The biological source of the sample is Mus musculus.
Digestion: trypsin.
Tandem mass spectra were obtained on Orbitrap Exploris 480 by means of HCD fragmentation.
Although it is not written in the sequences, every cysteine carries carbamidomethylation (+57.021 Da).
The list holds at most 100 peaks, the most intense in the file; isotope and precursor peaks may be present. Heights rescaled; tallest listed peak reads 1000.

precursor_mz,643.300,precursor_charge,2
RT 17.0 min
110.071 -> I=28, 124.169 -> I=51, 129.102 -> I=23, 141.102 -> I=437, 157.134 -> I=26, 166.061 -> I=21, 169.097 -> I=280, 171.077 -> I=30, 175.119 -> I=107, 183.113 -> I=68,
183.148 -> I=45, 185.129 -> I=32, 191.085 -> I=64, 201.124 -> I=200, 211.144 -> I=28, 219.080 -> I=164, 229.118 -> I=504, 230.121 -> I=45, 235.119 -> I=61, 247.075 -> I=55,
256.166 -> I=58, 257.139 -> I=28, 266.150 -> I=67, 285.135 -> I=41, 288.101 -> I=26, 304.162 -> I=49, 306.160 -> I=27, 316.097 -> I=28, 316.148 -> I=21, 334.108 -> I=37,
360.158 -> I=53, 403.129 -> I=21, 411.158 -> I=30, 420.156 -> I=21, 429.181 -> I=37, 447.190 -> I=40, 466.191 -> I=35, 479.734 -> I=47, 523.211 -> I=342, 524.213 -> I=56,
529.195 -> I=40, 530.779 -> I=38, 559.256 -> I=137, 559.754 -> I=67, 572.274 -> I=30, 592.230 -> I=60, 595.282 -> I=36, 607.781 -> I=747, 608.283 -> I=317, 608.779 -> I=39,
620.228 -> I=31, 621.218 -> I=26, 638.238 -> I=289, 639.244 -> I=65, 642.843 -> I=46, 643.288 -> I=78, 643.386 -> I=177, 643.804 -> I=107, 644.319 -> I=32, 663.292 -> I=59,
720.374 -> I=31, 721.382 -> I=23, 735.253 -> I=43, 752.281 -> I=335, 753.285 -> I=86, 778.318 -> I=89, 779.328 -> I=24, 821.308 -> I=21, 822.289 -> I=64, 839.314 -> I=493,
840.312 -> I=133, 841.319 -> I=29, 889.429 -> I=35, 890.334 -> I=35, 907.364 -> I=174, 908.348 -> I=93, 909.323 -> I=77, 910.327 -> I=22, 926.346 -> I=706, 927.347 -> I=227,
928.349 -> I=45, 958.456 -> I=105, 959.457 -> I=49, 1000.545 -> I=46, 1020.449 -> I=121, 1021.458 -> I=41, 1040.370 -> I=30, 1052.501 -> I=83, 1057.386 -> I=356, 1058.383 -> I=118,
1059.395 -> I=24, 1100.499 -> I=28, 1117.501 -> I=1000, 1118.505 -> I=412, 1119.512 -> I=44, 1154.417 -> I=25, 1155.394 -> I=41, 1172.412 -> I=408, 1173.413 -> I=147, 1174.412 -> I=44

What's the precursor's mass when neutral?
1284.585 Da, from (m/z − 1.00728) × 2.

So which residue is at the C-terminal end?
R = arginine.

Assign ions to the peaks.
y1 +R 175.12, y2 +E 304.16, y5 +TEE 663.29, y6 +D 778.32, y7 +E 907.36, y8 +L 1020.45, y9 +P 1117.50, y9^2 559.26, y10^2 +P 607.78, b2 +AP 169.10, b3 +P 266.15, y7-NH3 890.33, a2 141.10, y9^2 13C 559.75, y10^2 13C 608.28, y6 13C 779.33, y8 13C 1021.46, y9 13C 1118.51, y9 13C2 1119.51

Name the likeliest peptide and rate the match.
APPLEDTEEER
Confidence: confident
Other contenders: none in contention

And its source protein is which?
Latent-transforming growth factor beta-binding protein 3 (Ltbp3, Q61810), residues 497 to 507; number of other genes with the same peptide: 1.

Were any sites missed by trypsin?
Zero.

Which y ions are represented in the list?
y1, y2, y5, y6, y7, y8, y9 and y10.